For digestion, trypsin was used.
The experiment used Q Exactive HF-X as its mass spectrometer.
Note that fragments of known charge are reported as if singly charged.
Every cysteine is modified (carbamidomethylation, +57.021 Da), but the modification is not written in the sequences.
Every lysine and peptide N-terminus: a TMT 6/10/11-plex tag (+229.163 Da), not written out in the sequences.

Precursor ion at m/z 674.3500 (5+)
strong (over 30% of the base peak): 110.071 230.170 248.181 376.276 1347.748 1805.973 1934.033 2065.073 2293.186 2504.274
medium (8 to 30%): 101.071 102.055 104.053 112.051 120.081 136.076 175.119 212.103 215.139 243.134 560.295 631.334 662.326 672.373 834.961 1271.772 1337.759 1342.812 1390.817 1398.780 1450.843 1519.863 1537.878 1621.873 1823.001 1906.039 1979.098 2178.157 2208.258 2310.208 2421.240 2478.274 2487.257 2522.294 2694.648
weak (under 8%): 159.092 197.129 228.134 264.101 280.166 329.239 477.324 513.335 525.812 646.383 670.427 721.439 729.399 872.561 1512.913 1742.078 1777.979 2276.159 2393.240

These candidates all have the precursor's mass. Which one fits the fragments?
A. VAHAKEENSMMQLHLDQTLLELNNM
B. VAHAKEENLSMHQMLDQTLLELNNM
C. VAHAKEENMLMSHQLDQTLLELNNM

The answer is B, VAHAKEENLSMHQMLDQTLLELNNM. Matched ions (b and y): 8 for A, 13 for B and 8 for C.

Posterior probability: 99%
Peak assignments: immonium Q 101.071, immonium E 102.055, immonium M 104.053, immonium H 110.071, internal TL-H2O 197.129, internal TL 215.139, internal NL 228.134, intact tag 230.170, internal LE 243.134, y2 264.101, b1 329.239, b11^2 834.961, b8 1337.759, b9 1450.843, b10-H2O 1519.863, b10 1537.878, a12 1777.979, b12 1805.973, a13 1906.039, b13 1934.033, b14 2065.073, b15 2178.157, b16-NH3 2276.159, b16 2293.186, a17 2393.240, b17 2421.240, b18-H2O 2504.274, b18 2522.294